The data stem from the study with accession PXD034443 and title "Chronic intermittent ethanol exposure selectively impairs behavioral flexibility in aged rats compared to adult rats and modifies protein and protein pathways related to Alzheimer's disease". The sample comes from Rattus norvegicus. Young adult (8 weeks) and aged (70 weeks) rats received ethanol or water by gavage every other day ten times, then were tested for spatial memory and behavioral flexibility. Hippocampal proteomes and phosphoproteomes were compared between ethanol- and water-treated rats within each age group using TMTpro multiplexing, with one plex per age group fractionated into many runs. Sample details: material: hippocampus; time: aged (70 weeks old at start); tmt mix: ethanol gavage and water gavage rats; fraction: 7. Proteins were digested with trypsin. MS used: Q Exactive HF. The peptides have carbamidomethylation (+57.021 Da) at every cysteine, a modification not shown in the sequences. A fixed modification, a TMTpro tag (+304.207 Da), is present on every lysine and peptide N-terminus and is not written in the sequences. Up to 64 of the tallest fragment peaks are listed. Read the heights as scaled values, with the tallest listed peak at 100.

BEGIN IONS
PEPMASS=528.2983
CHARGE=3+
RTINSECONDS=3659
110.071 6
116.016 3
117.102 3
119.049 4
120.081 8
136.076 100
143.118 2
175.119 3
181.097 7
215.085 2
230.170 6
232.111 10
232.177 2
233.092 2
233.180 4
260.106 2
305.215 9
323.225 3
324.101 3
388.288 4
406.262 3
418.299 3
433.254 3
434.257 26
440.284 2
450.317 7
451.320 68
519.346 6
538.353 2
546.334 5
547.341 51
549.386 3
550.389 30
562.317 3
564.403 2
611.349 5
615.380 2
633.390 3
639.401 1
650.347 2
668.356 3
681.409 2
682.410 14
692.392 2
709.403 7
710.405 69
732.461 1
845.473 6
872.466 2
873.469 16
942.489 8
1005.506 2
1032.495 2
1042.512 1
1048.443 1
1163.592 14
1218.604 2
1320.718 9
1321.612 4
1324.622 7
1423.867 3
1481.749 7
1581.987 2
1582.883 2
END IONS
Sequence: ELYYCVK
Estimated probability: 99%
Mods: only the fixed ones | Error: +0.6 ppm | Explained intensity: 70% | Bond coverage: 6 of 6 | Protein: MAP kinase-activating death domain protein (Madd, O08873) | Residues: 1472-1478 | Precursor neutral mass: 1581.873 Da | Residues whose order the peaks leave open: none
Labelled peaks:
| m/z | ion |
|---|---|
| 451.320 | y1 |
| 550.389 | y2 |
| 434.257 | b1 |
| 547.341 | b2 |
| 710.405 | b3 |
| 873.469 | b4 |
| 692.392 | b3-H2O |
| 406.262 | a1 |
| 519.346 | a2 |
| 682.410 | a3 |
| 845.473 | a4 |
| 1582.883 | p |
| 232.111 | internal CV-CO |
| 260.106 | internal CV |
| 324.101 | internal YC |
| 136.076 | immonium Y |
| 305.215 | cleaved tag |